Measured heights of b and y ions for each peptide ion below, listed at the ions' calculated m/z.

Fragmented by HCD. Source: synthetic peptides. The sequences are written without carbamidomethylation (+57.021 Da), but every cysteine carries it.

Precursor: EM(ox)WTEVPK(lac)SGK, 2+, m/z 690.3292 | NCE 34
588.335 | 999 "y5"
917.494 | 214 "y8"
687.404 | 193 "y6"
277.085 | 185 "b2"
1103.573 | 175 "y9"
816.446 | 158 "y7"
291.166 | 129 "y3"
491.282 | 64 "y4"
147.113 | 35 "y1"
204.134 | 30 "y2"
463.165 | 27 "b3"
693.255 | 11 "b5"

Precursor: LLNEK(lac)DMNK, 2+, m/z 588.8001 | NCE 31
341.218 | 999 "b3"
950.425 | 701 "y7"
227.175 | 346 "b2"
147.113 | 305 "y1"
707.339 | 243 "y5"
1063.509 | 182 "y8"
532.258 | 174 "y8(2+)"
507.223 | 151 "y4"
261.156 | 150 "y2"
392.196 | 145 "y3"
836.382 | 70 "y6"
458.726 | 56 "b7(2+)"
475.716 | 51 "y7(2+)"
670.377 | 4 "b5"

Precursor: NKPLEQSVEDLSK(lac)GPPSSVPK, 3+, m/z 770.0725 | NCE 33
768.425 | 999 "y8"
244.166 | 751 "y2"
711.404 | 722 "y7"
147.113 | 521 "y1"
1140.553 | 345 "b10"
968.541 | 315 "y9"
1055.573 | 285 "y10"
356.205 | 203 "y7(2+)"
1340.669 | 181 "b12"
614.351 | 169 "y6"
1253.637 | 144 "b11"
582.325 | 107 "b5"
243.145 | 104 "b2"
1025.526 | 99 "b9"
1168.657 | 97 "y11"
797.415 | 95 "b7"
896.484 | 83 "b8"
799.407 | 76 "b14(2+)"
1597.807 | 67 "b14"
710.383 | 64 "b6"
1283.684 | 57 "y12"
517.298 | 49 "y5"
484.774 | 46 "y9(2+)"

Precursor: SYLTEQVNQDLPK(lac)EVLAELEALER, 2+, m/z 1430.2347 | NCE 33
175.119 | 999 "y1"
1568.853 | 777 "y13"
488.283 | 604 "y4"
251.103 | 573 "b2"
930.489 | 389 "y8"
1043.573 | 368 "y9"
859.452 | 340 "y7"
730.409 | 319 "y6"
364.187 | 310 "b3"
304.162 | 276 "y2"
617.325 | 254 "y5"
1271.684 | 238 "y11"
1681.937 | 215 "y14"
417.246 | 188 "y3"
465.234 | 185 "b4"
821.404 | 174 "b7"
1142.642 | 157 "y10"
722.336 | 150 "b6"

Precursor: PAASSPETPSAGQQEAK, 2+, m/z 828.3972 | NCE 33
1242.596 | 999 "y12"
915.453 | 851 "y9"
169.097 | 429 "b2"
240.134 | 399 "b3"
1016.501 | 252 "y10"
1329.628 | 216 "y13"
414.198 | 160 "b5"
327.166 | 158 "b4"
1416.660 | 153 "y14"
660.331 | 146 "y6"
731.368 | 96 "y7"
1145.543 | 95 "y11"
621.802 | 85 "y12(2+)"
1487.697 | 81 "y15"
218.150 | 74 "y2"
818.400 | 65 "y8"
458.230 | 59 "y9(2+)"
741.341 | 56 "b8"
475.251 | 41 "y4"
147.113 | 41 "y1"
640.294 | 38 "b7"
347.193 | 35 "y3"
1558.734 | 33 "y16"
603.310 | 29 "y5"
665.318 | 28 "y13(2+)"
511.251 | 24 "b6"
1181.543 | 20 "b13"
508.754 | 17 "y10(2+)"
996.463 | 16 "b11"
1438.645 | 13 "b15"
1053.485 | 11 "b12"

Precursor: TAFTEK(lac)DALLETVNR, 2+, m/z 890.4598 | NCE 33
1030.553 | 999 "y9"
1230.669 | 713 "y10"
175.119 | 620 "y1"
731.405 | 600 "y6"
915.526 | 588 "y8"
618.321 | 522 "y5"
1359.711 | 486 "y11"
1460.759 | 485 "y12"
489.278 | 414 "y4"
844.489 | 386 "y7"
173.092 | 306 "b2"
289.162 | 185 "y2"
320.160 | 151 "b3"
388.230 | 110 "y3"
421.208 | 106 "b4"
1607.828 | 104 "y13"
865.394 | 66 "b7"
550.251 | 60 "b5"
433.201 | 48 "b7(2+)"

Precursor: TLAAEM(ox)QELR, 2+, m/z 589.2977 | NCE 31
215.139 | 999 "b2"
963.456 | 870 "y8"
892.419 | 549 "y7"
175.119 | 429 "y1"
286.176 | 347 "b3"
692.340 | 292 "y5"
545.304 | 209 "y4"
821.382 | 168 "y6"
288.203 | 118 "y2"
482.232 | 100 "y8(2+)"
411.195 | 96 "y6(2+)"
357.213 | 62 "b4"
417.246 | 62 "y3"
346.673 | 57 "y5(2+)"
538.774 | 40 "y9(2+)"
1076.541 | 24 "y9"
890.392 | 14 "b8"
761.350 | 14 "b7"

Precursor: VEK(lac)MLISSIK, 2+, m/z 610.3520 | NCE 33
791.470 | 999 "y7"
991.586 | 783 "y8"
660.429 | 674 "y6"
434.261 | 629 "y4"
547.345 | 515 "y5"
429.234 | 505 "b3"
147.113 | 378 "y1"
229.118 | 348 "b2"
1120.628 | 272 "y9"
347.229 | 182 "y3"
260.197 | 169 "y2"
496.296 | 98 "y8(2+)"
560.275 | 54 "b4"
673.359 | 43 "b5"

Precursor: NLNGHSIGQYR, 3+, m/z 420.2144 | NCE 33
523.262 | 999 "y4"
723.378 | 855 "y6"
636.346 | 384 "y5"
175.119 | 261 "y1"
338.182 | 198 "y2"
430.722 | 172 "y7(2+)"
466.241 | 138 "y3"
228.134 | 66 "b2"
459.233 | 65 "y8(2+)"
516.255 | 63 "y9(2+)"
860.437 | 59 "y7"
917.459 | 33 "y8"
572.797 | 24 "y10(2+)"